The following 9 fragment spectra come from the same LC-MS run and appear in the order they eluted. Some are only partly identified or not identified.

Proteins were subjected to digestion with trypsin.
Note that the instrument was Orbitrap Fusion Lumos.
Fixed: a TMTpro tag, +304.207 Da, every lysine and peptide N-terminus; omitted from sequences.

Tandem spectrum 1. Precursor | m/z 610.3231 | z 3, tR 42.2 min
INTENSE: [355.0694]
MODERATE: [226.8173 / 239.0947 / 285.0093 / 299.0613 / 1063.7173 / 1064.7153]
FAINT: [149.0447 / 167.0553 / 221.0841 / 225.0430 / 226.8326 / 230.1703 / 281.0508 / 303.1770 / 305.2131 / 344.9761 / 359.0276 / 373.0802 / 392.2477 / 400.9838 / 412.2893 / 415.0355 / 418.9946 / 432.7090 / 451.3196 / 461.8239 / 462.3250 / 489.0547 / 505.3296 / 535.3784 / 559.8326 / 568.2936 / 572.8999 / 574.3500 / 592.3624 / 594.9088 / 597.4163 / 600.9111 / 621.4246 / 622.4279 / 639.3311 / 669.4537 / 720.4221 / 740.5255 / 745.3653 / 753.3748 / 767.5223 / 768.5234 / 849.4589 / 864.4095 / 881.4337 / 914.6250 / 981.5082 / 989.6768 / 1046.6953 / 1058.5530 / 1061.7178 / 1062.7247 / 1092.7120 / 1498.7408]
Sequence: SLSQEVQNAQHQR (prob. 90%)
Order not shown by the fragments: Q10-H11, Q12-R13
Labelled peaks:
y2: 303.1770
cleaved tag: 305.2131
b1: 392.2477
y7-NH3^2: 432.7090
b2: 505.3296
y4: 568.2936
b3-H2O: 574.3500
b3: 592.3624
y5: 639.3311
b4: 720.4221
y6: 753.3748
b5: 849.4589
y7-NH3: 864.4095
y7: 881.4337

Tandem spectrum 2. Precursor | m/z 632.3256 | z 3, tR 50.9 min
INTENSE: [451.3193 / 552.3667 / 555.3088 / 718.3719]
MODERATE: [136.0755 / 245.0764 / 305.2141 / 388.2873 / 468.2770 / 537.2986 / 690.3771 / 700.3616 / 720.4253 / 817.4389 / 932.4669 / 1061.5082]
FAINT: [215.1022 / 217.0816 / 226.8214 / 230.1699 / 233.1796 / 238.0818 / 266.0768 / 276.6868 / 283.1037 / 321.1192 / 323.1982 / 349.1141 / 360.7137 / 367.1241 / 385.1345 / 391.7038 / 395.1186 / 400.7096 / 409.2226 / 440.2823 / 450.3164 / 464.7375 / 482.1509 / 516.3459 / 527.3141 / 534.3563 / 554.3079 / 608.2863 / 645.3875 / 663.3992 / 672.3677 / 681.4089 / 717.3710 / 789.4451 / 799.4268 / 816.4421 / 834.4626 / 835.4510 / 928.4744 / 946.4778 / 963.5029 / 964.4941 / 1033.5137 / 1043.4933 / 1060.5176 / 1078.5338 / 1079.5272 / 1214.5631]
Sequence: YSYVDENGE[Dehydrated]TK (prob. 75%); alternatively YSYVDENGET[Dehydrated]K (prob. 5%)
The doubt is over which residue is modified.
Labelled peaks (first sequence):
Imm-Y: 136.0755
internal VD: 215.1022
internal DE-CO: 217.0816
internal DE: 245.0764
y2^2: 276.6868
internal NGE[Dehydrated]: 283.1037
cleaved tag: 305.2141
y3-H2O^2: 323.1982
y4^2: 360.7137
y5-NH3^2: 409.2226
a1: 440.2823
y1: 451.3193
b1: 468.2770
a2: 527.3141
y2-H2O: 534.3563
b2-H2O: 537.2986
y2: 552.3667
b2: 555.3088
y3-H2O: 645.3875
y3: 663.3992
a3: 690.3771
b3-H2O: 700.3616
b3: 718.3719
y4: 720.4253
a4: 789.4451
b4-H2O: 799.4268
b4: 817.4389
y5: 834.4626
b5: 932.4669
y6-NH3: 946.4778
y6: 963.5029
a6: 1033.5137
b6-H2O: 1043.4933
y7-H2O: 1060.5176
b6: 1061.5082
y7: 1078.5338
b8-H2O: 1214.5631

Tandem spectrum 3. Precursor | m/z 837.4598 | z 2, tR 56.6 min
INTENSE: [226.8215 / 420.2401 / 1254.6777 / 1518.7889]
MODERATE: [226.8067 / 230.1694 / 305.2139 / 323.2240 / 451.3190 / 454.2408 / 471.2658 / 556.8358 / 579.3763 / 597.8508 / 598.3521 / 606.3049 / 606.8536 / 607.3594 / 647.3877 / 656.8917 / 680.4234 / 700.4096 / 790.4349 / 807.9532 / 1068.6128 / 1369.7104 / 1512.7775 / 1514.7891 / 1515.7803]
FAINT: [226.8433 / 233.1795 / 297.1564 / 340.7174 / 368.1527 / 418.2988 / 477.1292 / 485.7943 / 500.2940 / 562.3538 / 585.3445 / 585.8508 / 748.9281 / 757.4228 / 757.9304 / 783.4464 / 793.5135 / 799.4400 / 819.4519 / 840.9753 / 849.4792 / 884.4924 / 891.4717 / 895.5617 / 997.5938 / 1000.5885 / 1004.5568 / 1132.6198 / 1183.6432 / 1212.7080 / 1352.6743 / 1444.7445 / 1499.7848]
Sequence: N[Deamidated]ADALTLQAPAQR (prob. 99%)
Order not shown by the fragments: A4-L5, P10-R13
Labelled peaks:
internal QAP: 297.1564
cleaved tag: 305.2139
b1: 420.2401
y4-NH3: 454.2408
y4: 471.2658
b3: 606.3049
y7: 783.4464
y8: 884.4924
b6: 891.4717
b7: 1004.5568
y10: 1068.6128
b8: 1132.6198
y11: 1183.6432
y12: 1254.6777

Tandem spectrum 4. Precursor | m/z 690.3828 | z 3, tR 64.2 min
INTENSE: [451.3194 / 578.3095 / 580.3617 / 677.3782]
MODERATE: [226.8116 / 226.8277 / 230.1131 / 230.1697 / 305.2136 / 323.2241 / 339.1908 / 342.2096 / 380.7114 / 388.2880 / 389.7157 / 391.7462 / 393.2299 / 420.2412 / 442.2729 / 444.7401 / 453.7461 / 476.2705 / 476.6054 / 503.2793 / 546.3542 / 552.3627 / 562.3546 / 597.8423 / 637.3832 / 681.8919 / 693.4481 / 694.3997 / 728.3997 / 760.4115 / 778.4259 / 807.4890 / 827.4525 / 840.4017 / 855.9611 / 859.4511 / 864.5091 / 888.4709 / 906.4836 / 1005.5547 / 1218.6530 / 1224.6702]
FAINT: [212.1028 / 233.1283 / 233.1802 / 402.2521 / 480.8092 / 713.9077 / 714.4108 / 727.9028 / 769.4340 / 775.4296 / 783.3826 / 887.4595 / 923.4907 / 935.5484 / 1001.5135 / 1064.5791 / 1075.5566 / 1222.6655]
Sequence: N[Deamidated]SAVTQVEAGLNEK (prob. 99%)
Source protein: Putative Zn-dependent protease (tldD, Q6MPA1)
Order not shown by the fragments: S2-A3
Labelled peaks:
internal TQ-H2O: 212.1028
internal TQ: 230.1131
cleaved tag: 305.2136
y3-NH3^2: 339.1908
b1: 420.2412
y1: 451.3194
y2-H2O: 562.3546
b3: 578.3095
y2: 580.3617
b4: 677.3782
y3: 694.3997
b5-H2O: 760.4115
b5: 778.4259
y4: 807.4890
y5: 864.5091
b6-H2O: 888.4709
b6: 906.4836
y6: 935.5484
b7: 1005.5547

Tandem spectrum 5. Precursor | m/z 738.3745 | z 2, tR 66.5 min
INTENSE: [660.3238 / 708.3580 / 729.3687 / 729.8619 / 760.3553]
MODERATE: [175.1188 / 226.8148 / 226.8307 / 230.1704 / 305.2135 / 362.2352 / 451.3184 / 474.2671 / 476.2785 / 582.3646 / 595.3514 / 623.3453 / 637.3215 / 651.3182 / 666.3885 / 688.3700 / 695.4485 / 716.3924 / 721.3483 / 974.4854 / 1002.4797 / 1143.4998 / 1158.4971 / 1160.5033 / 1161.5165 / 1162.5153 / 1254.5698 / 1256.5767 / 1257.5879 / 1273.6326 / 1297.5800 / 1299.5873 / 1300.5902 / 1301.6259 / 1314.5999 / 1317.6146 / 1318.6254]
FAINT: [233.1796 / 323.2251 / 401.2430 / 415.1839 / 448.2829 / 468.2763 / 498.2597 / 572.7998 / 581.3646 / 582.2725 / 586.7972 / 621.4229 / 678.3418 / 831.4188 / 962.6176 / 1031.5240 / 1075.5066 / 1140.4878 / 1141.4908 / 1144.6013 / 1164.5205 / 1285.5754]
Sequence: GNFDLEGLER plus a sodium ion in place of a proton (+21.982 Da), site not determined (prob. 90%)
Labelled peaks:
y1: 175.1188
cleaved tag: 305.2135
b1: 362.2352
a2: 448.2829
y4: 474.2671
b2: 476.2785
a3: 595.3514
b3: 623.3453
y6: 716.3924
precursor-H2O^2: 729.3687
precursor-NH3^2: 729.8619
b4: 760.3553
a6: 974.4854
b6: 1002.4797
a9: 1273.6326
b9: 1301.6259

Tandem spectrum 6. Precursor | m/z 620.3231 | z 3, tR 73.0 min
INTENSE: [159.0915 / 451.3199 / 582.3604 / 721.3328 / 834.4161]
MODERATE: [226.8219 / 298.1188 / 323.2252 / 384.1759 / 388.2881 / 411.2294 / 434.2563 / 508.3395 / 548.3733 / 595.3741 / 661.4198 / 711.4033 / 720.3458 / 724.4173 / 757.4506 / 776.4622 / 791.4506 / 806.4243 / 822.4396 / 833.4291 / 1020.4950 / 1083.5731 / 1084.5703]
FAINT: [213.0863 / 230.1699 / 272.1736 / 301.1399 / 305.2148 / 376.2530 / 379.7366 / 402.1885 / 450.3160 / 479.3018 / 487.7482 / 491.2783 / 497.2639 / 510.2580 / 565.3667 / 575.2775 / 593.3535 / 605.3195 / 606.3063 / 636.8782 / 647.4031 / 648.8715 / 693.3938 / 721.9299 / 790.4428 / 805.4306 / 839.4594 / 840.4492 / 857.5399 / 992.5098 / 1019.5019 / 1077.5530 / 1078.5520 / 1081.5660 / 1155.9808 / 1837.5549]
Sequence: EGN[Deamidated]DLWQEMK (prob. 40%); alternatively EGNDLWQEMK isolated at M+1 (prob. 30%); alternatively EGNDLWQ[Deamidated]EMK (prob. 20%)
Either deamidation, or the instrument picked a heavier isotope.
Source protein: ATP synthase subunit beta (atpD, Q6MGM7)
Labelled peaks (first sequence):
Imm-W: 159.0915
cleaved tag: 305.2148
y4-H2O^2: 411.2294
b1: 434.2563
y1: 451.3199
b2: 491.2783
y2: 582.3604
b3: 606.3063
y3-H2O: 693.3938
y3: 711.4033
b4: 721.3328
a5: 806.4243
y4-NH3: 822.4396
b5: 834.4161
y4: 839.4594
b6: 1020.4950

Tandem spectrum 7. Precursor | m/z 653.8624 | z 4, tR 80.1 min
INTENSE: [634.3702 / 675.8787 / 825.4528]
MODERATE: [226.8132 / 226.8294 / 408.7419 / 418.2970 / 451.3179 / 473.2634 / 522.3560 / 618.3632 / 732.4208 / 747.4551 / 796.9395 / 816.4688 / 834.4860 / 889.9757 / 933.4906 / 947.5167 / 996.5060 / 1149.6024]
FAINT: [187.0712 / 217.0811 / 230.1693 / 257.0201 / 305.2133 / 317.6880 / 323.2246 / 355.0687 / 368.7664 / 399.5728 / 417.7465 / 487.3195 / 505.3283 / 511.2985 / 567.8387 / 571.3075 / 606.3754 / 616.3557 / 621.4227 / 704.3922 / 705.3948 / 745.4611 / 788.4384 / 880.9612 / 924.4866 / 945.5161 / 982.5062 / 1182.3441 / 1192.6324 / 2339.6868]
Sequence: ISELSEGQ[Deamidated]IDTLRDEVAK (prob. 99%)
Order not shown by the fragments: R13-E15
Labelled peaks:
internal EG: 187.0712
internal SE: 217.0811
cleaved tag: 305.2133
b1: 418.2970
y1: 451.3179
b2-H2O: 487.3195
b2: 505.3283
y6^2: 511.2985
y2: 522.3560
y7^2: 567.8387
a3: 606.3754
b3-H2O: 616.3557
y8^2: 618.3632
y3: 621.4227
b3: 634.3702
y9^2: 675.8787
y10^2: 732.4208
b4: 747.4551
y11^2: 796.9395
b5-H2O: 816.4688
y12^2: 825.4528
b5: 834.4860
y13-H2O^2: 880.9612
y13^2: 889.9757
y14-H2O^2: 924.4866
y14^2: 933.4906
b6-H2O: 945.5161
b15^2: 996.5060
b8: 1149.6024

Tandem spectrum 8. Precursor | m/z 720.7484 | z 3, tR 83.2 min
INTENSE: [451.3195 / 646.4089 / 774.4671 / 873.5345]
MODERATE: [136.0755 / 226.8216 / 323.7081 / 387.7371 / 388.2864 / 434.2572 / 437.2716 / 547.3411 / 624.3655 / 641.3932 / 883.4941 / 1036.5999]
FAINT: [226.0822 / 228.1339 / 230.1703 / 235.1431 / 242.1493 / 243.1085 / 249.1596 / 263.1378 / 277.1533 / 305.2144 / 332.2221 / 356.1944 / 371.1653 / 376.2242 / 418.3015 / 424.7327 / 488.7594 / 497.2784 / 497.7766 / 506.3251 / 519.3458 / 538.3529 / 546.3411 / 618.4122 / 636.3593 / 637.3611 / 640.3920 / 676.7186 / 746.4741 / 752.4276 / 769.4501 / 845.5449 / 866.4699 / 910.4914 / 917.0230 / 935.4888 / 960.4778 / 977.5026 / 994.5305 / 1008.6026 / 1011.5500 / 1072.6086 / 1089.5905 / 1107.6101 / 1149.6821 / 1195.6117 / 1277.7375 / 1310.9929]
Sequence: ELVQVYLQNQW[Trp->Kynurenin]K (prob. 90%)
Source protein: ABC transporter, substrate binding protein (appA, Q6ML31)
Order not shown by the fragments: none
Labelled peaks:
Imm-Y: 136.0755
internal VQ: 228.1339
internal VY-CO: 235.1431
internal LQ: 242.1493
internal QN: 243.1085
internal YL-CO: 249.1596
internal VY: 263.1378
internal YL: 277.1533
cleaved tag: 305.2144
internal LQN: 356.1944
internal QNQ: 371.1653
internal VYL: 376.2242
b1: 434.2572
y1: 451.3195
a2: 519.3458
b2: 547.3411
a3: 618.4122
y2-NH3: 624.3655
y2: 641.3932
b3: 646.4089
a4: 746.4741
y3-NH3: 752.4276
y3: 769.4501
b4: 774.4671
a5: 845.5449
y4-NH3: 866.4699
b5: 873.5345
y4: 883.4941
y5-NH3: 994.5305
a6: 1008.6026
y5: 1011.5500
b6: 1036.5999
y6-NH3: 1107.6101
b7: 1149.6821
b8: 1277.7375

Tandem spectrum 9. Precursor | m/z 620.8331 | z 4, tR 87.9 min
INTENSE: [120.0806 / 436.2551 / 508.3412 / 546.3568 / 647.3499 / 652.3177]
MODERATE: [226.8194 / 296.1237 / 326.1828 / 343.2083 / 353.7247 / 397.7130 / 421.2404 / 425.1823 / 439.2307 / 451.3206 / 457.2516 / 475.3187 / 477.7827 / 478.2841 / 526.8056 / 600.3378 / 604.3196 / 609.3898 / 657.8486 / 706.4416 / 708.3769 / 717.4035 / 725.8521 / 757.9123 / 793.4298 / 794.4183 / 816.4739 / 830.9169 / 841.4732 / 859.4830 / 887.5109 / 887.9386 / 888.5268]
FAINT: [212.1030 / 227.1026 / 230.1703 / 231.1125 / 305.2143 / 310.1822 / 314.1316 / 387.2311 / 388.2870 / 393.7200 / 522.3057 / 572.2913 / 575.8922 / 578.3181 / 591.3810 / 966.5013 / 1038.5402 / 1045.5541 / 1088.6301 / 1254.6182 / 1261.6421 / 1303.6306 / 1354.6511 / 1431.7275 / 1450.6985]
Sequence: MPNFTAVTDFPLNPTGK + a sodium ion in place of a proton (+21.982 Da) (site open) (prob. 90%)
Source protein: EF-hand domain-containing protein (Bd2723, Q6MJP7)
Labelled peaks:
Imm-F: 120.0806
cleaved tag: 305.2143
y4^2: 353.7247
b1: 436.2551
y1: 451.3206
y2: 508.3412
y3-H2O: 591.3810
y3: 609.3898
b3: 647.3499
y9^2: 657.8486
y4: 706.4416
y10^2: 708.3769
y11^2: 757.9123
y12^2: 793.4298
b4: 794.4183
b6: 966.5013
b9: 1303.6306
b10: 1450.6985